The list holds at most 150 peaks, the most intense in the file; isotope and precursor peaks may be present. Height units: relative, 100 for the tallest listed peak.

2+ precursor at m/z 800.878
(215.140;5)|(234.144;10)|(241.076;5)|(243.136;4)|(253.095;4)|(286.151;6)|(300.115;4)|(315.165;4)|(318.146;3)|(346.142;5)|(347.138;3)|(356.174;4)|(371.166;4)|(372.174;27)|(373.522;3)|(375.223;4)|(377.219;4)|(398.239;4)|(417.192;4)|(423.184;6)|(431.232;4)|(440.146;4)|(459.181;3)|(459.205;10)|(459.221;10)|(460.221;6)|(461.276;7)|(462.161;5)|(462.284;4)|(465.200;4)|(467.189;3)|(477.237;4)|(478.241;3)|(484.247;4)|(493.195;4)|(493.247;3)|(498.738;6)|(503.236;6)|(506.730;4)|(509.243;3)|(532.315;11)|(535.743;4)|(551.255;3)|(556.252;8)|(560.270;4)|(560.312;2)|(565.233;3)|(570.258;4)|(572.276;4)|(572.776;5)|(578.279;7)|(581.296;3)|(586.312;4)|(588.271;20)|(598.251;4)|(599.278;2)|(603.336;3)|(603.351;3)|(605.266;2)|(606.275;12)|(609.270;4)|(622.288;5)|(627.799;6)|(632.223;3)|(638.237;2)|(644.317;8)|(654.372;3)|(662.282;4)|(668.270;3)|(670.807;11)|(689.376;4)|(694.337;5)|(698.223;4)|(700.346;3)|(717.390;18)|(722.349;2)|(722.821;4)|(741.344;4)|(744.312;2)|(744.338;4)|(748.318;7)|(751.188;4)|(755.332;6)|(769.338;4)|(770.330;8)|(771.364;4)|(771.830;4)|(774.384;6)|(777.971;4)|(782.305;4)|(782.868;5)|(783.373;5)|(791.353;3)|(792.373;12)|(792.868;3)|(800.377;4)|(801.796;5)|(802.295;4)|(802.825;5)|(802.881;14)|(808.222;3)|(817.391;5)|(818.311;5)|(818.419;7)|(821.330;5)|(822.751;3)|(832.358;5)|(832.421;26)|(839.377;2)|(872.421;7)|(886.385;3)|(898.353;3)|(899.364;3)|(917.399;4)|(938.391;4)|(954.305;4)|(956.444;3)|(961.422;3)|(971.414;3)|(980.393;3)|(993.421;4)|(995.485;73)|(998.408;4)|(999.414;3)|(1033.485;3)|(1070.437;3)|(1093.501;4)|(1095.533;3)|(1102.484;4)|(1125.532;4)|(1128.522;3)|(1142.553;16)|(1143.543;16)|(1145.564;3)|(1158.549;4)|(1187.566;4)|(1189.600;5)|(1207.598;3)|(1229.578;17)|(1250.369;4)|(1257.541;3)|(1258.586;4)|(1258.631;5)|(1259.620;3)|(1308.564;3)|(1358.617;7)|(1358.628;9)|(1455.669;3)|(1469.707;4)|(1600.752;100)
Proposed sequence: IEESFYDNAANLSK
Est. probability: 99%
Intensity explained: 46%
Backbone bonds with an ion: 11 of 13
Stretches of unproven order: N11-L12, S13-K14
What each peak is: 234.144 y2 | 461.276 y4 | 532.315 y5 | 603.351 y6 | 717.390 y7 | 832.421 y8 | 995.485 y9 | 1142.553 y10 | 1229.578 y11 | 1358.617 y12 | 744.338 y13^2 | 243.136 b2 | 372.174 b3 | 459.205 b4 | 606.275 b5 | 769.338 b6 | 998.408 b8 | 586.312 y6-NH3 | 1125.532 y10-NH3 | 670.807 y12-H2O^2 | 588.271 b5-H2O | 980.393 b8-H2O | 215.140 a2 | 578.279 a5 | 741.344 a6 | 792.373 prec-NH3^2 | 1600.752 prec | 315.165 internal NLS | 371.166 internal NAAN | 493.195 internal EESF | 792.868 prec-NH3^2+i | 999.414 b8+i

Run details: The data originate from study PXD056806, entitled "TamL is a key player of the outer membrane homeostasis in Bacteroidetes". In terms of species, the sample is from Flavobacterium johnsoniae. The sample: medium: CYE medium. Cleavage enzyme: trypsin. Note that the instrument was timsTOF Pro.